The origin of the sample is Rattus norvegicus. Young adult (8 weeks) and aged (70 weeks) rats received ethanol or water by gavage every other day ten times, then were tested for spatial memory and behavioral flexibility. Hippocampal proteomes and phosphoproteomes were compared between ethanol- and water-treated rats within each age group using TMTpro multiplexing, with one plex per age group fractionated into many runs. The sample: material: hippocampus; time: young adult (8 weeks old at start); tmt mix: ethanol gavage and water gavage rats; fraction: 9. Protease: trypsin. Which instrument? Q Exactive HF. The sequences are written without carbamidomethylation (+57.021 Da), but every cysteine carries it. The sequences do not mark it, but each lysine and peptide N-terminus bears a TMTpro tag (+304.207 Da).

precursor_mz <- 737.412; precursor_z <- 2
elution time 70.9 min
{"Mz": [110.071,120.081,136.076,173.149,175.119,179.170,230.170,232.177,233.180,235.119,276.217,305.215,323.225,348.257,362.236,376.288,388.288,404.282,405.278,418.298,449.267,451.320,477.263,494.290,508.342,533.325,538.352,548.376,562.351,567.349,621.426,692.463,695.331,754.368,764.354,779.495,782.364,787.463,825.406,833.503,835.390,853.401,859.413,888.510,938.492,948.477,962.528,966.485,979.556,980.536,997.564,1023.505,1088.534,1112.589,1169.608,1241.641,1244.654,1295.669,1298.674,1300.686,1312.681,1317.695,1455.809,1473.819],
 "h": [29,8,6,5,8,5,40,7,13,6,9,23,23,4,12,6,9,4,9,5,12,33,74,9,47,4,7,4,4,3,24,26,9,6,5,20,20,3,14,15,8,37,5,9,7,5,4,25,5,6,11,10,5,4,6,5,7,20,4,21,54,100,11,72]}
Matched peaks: y1 +K = 451.320 | y2 +G = 508.342 | y3 +L = 621.426 | y4 +A = 692.463 | y5 +S = 779.495 | y6 +W[Dioxidation] = 997.564 | y7 +D = 1112.589 | b1 +G = 362.236 | b2 +D = 477.263 | b3 +W[Dioxidation] = 695.331 | b4 +S = 782.364 | b5 +A = 853.401 | b6 +L = 966.485 | b7 +G = 1023.505 | y6-H2O = 979.556 | y6-NH3 = 980.536 | b4-H2O = 764.354 | b5-H2O = 835.390 | b6-H2O = 948.477 | a2 = 449.267 | a4 = 754.368 | a5 = 825.406 | a6 = 938.492 | prec = 1473.819 | whole tag = 305.215
Best hit: GDW[Dioxidation]SALGK 0.90
Modified residues: dioxidation on W3 | Calculated monoisotopic mass: 1472.8120 Da | Matched intensity: 51% | Bond coverage: 7 of 7 | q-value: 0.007 | Observed mass: 1472.809 Da | Order not fixed by the main ion series: none